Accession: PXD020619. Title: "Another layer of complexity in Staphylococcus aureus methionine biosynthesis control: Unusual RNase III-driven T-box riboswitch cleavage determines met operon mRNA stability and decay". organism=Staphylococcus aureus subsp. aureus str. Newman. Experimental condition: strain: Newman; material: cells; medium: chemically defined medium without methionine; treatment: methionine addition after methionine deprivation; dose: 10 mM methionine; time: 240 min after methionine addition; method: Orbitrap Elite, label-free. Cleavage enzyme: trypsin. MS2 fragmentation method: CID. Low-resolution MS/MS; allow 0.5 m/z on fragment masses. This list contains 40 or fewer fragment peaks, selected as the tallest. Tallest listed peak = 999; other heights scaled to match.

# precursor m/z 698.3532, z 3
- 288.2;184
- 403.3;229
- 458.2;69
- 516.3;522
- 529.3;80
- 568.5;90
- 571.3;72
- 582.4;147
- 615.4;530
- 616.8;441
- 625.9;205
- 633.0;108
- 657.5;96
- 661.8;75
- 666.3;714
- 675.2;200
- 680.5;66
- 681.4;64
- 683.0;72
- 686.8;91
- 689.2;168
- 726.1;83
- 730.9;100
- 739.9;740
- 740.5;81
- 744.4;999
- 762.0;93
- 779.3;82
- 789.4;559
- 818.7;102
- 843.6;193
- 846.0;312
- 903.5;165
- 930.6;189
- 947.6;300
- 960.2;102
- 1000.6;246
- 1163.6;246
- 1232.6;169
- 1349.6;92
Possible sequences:
1. [Carbamidomethyl]-AAEELEKDGYSVEVIDLR	weak, 50%
Observed mass: 2092.038 Da
Identified fragments: 744.4 -> y6, 739.9 -> b13(2+), 666.3 -> b12-H2O(2+), 789.4 -> b14(2+), 615.4 -> y5, 516.3 -> y4, 616.8 -> b11-H2O(2+), 846.0 -> b15(2+), 947.6 -> y16(2+), 1000.6 -> b9, 1163.6 -> b10, 403.3 -> y3, 625.9 -> b11(2+), 675.2 -> b12(2+), 843.6 -> y7, 930.6 -> y8, 288.2 -> y2, 1232.6 -> b11-H2O, 903.5 -> b16(2+), 582.4 -> b10(2+), 818.7 -> y14(2+), 960.2 -> b17(2+), 730.9 -> b13-H2O(2+), 762.0 -> y13(2+), 1349.6 -> b12, 571.3 -> b5, 458.2 -> b4